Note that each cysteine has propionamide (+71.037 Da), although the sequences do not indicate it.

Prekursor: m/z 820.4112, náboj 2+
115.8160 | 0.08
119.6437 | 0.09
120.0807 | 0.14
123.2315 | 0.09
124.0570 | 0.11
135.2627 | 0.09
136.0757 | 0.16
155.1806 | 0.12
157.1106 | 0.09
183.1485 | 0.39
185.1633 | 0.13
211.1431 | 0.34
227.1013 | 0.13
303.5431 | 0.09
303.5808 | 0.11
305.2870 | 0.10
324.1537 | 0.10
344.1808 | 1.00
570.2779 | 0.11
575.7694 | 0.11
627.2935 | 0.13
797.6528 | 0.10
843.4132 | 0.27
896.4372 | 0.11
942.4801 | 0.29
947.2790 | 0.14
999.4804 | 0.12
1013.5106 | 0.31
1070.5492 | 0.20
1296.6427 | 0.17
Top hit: AVGMHSFLVAGPEPLD (90%)
Monoisotopic mass: 1638.8076 Da; Error: +0.2 ppm; Bonds covered: 5 of 15; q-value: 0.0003; Organism: Bos taurus; Measured neutral mass: 1638.808 Da; Termini: one end was not made by the enzyme
Peak identities:
115.8160 | 0.08 n/a
119.6437 | 0.09 n/a
120.0807 | 0.14 imm(F)
123.2315 | 0.09 n/a
124.0570 | 0.11 n/a
135.2627 | 0.09 n/a
136.0757 | 0.16 n/a
155.1806 | 0.12 n/a
157.1106 | 0.09 n/a
183.1485 | 0.39 internal PL-CO
185.1633 | 0.13 n/a
211.1431 | 0.34 internal PL
227.1013 | 0.13 internal PE
303.5431 | 0.09 n/a
303.5808 | 0.11 n/a
305.2870 | 0.10 n/a
324.1537 | 0.10 internal PEP
344.1808 | 1.00 y3
570.2779 | 0.11 y5
575.7694 | 0.11 n/a
627.2935 | 0.13 y6
797.6528 | 0.10 n/a
843.4132 | 0.27 b8
896.4372 | 0.11 n/a
942.4801 | 0.29 b9
947.2790 | 0.14 n/a
999.4804 | 0.12 n/a
1013.5106 | 0.31 b10
1070.5492 | 0.20 b11
1296.6427 | 0.17 b13

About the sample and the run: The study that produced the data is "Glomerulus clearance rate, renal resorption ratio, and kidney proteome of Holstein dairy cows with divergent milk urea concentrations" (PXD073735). Organism(s): Bos taurus. Experimental condition: strain: German Holstein; material: kidney cortex and medulla; medium: total mixed ration, 15% crude protein. Digestion: trypsin. The instrument in this experiment was Q Exactive HF.